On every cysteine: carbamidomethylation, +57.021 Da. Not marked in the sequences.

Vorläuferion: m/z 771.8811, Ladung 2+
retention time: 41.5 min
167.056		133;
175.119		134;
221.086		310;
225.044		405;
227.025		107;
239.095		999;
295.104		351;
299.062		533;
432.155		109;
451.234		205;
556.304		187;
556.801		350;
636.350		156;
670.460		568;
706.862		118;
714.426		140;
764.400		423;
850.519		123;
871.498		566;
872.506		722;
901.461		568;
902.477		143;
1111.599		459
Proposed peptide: MANDPIHQFQVSR (highly likely, 90%)
Elemental formula: C66H103N21O20S | Explained intensity: 29% | Protein: ATP synthase subunit a (atpB, Q57EY0) | Neutral mass: 1541.748 Da
Peaks accounted for:
- y(1), 175.119
- y(5), 636.350
- y(6), 764.400
- y(7), 901.461
- y(7)++, 451.234
- y(9), 1111.599
- y(9)++, 556.304
- b(4), 432.155

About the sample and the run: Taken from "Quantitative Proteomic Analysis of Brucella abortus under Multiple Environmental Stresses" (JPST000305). Sample organism: Brucella abortus. The sample: strain: 104-M; material: cells. The proteins were cleaved with trypsin. The instrument was Q Exactive.